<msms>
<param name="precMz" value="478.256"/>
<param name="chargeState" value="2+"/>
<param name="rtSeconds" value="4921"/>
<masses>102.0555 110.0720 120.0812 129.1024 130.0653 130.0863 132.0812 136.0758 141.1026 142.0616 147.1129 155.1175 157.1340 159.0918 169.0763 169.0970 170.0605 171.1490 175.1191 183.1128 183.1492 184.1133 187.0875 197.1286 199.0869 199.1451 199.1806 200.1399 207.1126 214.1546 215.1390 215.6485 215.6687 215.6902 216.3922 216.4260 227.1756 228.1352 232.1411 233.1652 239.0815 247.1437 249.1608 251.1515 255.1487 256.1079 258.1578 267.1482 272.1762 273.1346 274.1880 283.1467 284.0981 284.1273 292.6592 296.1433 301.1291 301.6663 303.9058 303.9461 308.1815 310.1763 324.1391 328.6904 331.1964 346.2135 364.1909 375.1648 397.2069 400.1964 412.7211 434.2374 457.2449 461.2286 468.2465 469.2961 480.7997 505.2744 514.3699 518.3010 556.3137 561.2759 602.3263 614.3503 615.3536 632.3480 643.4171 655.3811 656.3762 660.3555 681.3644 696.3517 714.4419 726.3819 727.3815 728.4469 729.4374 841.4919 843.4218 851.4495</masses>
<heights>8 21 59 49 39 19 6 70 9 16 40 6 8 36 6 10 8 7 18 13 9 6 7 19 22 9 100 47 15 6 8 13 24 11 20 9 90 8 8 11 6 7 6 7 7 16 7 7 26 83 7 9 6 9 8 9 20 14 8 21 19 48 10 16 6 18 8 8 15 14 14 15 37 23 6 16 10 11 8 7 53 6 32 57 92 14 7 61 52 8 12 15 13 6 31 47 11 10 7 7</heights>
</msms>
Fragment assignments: 120.0812 [imm F], 129.1024 [y1-H2O], 130.0863 [y1-NH3], 136.0758 [imm Y], 147.1129 [y1], 159.0918 [imm W], 273.1346 [a2], 301.1291 [b2], 310.1763 [y2], 346.2135 [internal-VVF], 400.1964 [b3], 412.7211 [y6-NH3^2], 457.2449 [y3], 556.3137 [y4], 655.3811 [y5]
Proposed sequence: NWVVFYK
Estimated probability: 99%
Elemental formula: C49H66N10O10
Intensity explained: 31%
Bonds covered: 5 of 6
From protein: von Willebrand factor A domain-containing protein 8 (Vwa8, Q8CC88)
Position in protein: 1237-1243
Organism: Mus musculus
Neutral mass: 954.497 Da
Order taken from the database: N1-W2

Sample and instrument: The analysed material came from Mus musculus. Conditions of this sample: genotype: wild type; health: healthy. The proteins were cleaved with trypsin. Fragmentation was carried out by HCD, with Q Exactive HF-X as the instrument.